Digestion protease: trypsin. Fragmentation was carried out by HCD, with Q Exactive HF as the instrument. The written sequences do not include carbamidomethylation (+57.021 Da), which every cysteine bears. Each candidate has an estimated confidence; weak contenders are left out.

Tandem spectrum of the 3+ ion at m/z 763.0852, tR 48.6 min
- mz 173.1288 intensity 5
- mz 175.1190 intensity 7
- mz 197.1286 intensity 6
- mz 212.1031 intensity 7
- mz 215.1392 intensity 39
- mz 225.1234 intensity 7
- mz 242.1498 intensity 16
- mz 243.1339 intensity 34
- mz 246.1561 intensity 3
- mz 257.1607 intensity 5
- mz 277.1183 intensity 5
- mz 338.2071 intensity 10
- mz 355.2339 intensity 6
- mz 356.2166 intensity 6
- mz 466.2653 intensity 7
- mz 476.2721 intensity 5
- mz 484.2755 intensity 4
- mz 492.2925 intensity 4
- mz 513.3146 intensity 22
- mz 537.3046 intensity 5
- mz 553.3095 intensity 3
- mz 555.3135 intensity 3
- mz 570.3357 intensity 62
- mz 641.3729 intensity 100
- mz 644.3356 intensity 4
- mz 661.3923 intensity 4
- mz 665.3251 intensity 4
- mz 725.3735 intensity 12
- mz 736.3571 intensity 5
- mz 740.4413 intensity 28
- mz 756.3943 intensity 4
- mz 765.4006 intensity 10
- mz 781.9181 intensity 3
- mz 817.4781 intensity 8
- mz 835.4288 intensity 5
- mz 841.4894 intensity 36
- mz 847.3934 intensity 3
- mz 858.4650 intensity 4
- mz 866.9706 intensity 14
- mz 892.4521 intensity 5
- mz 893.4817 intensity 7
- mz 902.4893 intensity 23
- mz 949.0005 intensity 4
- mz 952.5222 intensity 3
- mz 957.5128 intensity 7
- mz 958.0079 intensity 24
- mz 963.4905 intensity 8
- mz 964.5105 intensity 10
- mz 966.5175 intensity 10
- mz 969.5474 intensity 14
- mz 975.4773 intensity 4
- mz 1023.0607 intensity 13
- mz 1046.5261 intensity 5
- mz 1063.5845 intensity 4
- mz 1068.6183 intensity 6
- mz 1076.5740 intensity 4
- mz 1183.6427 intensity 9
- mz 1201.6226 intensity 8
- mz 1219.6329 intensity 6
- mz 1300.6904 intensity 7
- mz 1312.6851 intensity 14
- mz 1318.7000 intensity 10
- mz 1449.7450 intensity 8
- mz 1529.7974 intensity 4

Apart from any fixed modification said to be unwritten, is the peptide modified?
None to report.

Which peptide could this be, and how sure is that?
1) ELLQAGLLHEDVQTVAGPGLAR, probability 99%

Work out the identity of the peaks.
641.3729 y7 | 570.3357 y6 | 215.1392 a2 | 841.4894 y9 | 243.1339 b2 | 740.4413 y8 | 958.0079 y19-NH3^2 | 902.4893 y18^2 | 513.3146 y5 | 242.1498 int LQ | 866.9706 y17^2 | 969.5474 y10 | 1312.6851 y13 | 1023.0607 y20^2 | 725.3735 y14^2 | 765.4006 b14-H2O^2 | 1318.7000 b12 | 338.2071 b3-H2O | 966.5175 y19^2 | 1183.6427 y12 | 1449.7450 y14 | 1201.6226 b11-H2O | 957.5128 y19-H2O^2 | 225.1234 b2-H2O | 212.1031 int GPG | 1300.6904 b12-H2O | 466.2653 b4-H2O | 175.1190 y1 | 893.4817 y18-H2O^2 | 356.2166 b3 | 1068.6183 y11 | 355.2339 int LLQ | 1219.6329 b11 | 537.3046 b5-H2O | 257.1607 y5^2 | 476.2721 y10-H2O^2 | 858.4650 y17-NH3^2 | 484.2755 b4 | 1529.7974 b14-H2O | 781.9181 y15^2 | 952.5222 y10-NH3 | 555.3135 b5 | 553.3095 y6-NH3 | 246.1561 y2
Probably mixed in: AIFEVM[Oxidation]GVTNVVTK [z=2] - 661.3923 y6 | 817.4781 y8 | 964.5105 y9 | 1063.5845 y10